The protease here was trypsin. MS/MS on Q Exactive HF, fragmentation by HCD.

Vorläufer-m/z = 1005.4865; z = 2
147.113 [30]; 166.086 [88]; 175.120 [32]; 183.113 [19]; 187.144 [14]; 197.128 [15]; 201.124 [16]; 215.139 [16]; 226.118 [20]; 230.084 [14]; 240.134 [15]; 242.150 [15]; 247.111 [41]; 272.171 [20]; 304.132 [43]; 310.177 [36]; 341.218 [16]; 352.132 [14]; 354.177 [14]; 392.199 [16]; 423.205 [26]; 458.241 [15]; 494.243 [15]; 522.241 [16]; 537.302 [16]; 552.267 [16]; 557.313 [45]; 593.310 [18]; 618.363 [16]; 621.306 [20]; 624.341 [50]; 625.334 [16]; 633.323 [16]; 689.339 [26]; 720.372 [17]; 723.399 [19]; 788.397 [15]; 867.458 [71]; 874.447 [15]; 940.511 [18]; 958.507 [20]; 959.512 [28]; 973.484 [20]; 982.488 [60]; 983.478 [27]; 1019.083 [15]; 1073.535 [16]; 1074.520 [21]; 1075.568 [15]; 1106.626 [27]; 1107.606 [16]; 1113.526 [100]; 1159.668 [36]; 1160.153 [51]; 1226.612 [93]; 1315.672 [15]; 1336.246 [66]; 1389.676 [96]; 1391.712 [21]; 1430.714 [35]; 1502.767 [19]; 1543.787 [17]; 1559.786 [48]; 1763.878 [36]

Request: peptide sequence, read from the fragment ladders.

From precursor m/z 1005.4865 and charge 2+, the neutral mass comes to 2008.958 Da.

y ions, from the C-terminus, starting at water plus a proton (19.018):
y1 147.113: +128.095 = K
y2 310.177: +163.064 = Y
y4 537.302: +227.125 = possibly A + R, or L/I + N, or Q + V (order not shown)
y5 624.341: +87.039 = S
y6 723.399: +99.058 = V
y8 867.458: +144.059 = possibly G + S (order not shown)
y9 982.488: +115.030 = D
y10 1113.526: +131.038 = M
y11 1226.612: +113.086 = L/I
y12 1389.676: +163.064 = Y
y13 1502.767: +113.091 = L/I
y14 1559.786: +57.019 = G
y16 1763.878: +204.092 = possibly F + G (order not shown)
Step from the final y ion to the whole peptide (MH+): 246.09 = possibly M(+15.99) + V (order not shown)

Start at 1.007 (a proton) and follow the b series from the N-terminus:
b2 247.111: +246.104 = possibly M(+15.99) + V (order not shown)
b3 304.132: +57.021 = G
b 621.306: +317.174 = an unresolved gap

b 304.132 plus y 1559.786 differs from the neutral mass plus two protons by 147.05 = F

These steps get as far as [246.104]GFGLYLMD[144.059]VS[227.125]YK, leaving the gaps open. Mass does not tell L from I, so L stands for either.

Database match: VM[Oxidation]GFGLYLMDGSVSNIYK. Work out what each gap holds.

246.104 = VM[Oxidation] (calculated 246.104)
144.059 = GS (calculated 144.053)
227.125 = NI (calculated 227.127)
Total: 2008.964 Da calculated, 2008.958 Da from the precursor.

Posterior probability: 99%
Identified fragments: y10 at 1113.526, y12 at 1389.676, y11 at 1226.612, y8 at 867.458, y9 at 982.488, y5 at 624.341, y14 at 1559.786, b6-CH4SO at 557.313, b3 at 304.132, b2 at 247.111, y16 at 1763.878, y2 at 310.177, y1 at 147.113, b6 at 621.306, y13 at 1502.767, y6 at 723.399, b2-CH4SO at 183.113, a6 at 593.310, b7-CH4SO at 720.372, y4 at 537.302, b3-CH4SO at 240.134, internal M[Oxidation]GF at 352.132